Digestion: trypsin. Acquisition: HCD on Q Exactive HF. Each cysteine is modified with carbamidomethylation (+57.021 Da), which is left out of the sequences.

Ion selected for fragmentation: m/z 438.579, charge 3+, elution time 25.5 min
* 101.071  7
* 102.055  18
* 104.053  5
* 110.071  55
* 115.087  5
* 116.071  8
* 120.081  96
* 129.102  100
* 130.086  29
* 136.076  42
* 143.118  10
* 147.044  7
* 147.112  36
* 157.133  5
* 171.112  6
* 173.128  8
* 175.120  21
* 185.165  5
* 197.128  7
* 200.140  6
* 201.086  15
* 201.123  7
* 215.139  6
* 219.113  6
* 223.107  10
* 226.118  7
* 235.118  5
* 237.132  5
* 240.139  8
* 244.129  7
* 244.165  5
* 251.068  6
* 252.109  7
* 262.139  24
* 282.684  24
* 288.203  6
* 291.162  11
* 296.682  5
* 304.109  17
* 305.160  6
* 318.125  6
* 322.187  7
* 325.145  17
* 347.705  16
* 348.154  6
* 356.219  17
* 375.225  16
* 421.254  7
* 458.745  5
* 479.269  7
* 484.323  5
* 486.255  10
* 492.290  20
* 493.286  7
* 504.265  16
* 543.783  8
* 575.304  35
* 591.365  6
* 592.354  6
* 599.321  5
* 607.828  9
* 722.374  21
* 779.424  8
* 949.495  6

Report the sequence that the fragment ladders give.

Precursor m/z = 438.579, charge = 3+, neutral mass = 1312.715 Da.

Stepping through the y ions from the C-terminus, beginning from water plus a proton (19.018):
y1 147.112: +128.094 = K
y2 262.139: +115.027 = D
y3 375.225: +113.086 = L/I
y4 504.265: +129.040 = E
y5 575.304: +71.039 = A
y6 722.374: +147.070 = F
y8 949.495: +227.121 = a gap (could be A + R, or L/I + N, or Q + V, in either order)
MH+ exceeds the last y ion by 364.23, corresponding to an unassigned stretch

b ions, from the N-terminus, starting at a proton (1.007):
b? 479.269: +478.262 = an unassigned stretch
b? 592.354: +113.085 = L/I

Given the precursor mass, the b ion at 479.269 and the y ion at 949.495 break bonds that are 114.03 apart: N

What the steps support is {364.23}NLFAELDK; they leave the rest open. Each L may be isoleucine.

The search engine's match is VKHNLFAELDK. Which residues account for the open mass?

364.23: VKH, 364.222 by calculation
The whole peptide comes to 1312.714 Da, against 1312.715 measured.

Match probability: 99%
Annotated peaks:
102.055	imm E
110.071	imm H
120.081	imm F
129.102	y1-H2O
130.086	y1-NH3
147.112	y1
201.086	int AE
219.113	int FA
240.139	b4++
244.129	y2-H2O
252.109	int HN
262.139	y2
296.682	b5++
348.154	int FAE
375.225	y3
479.269	b4
486.255	y4-H2O
493.286	int KHNL
504.265	y4
543.783	y9++
575.304	y5
592.354	b5
599.321	y10-NH3++
607.828	y10++
722.374	y6
949.495	y8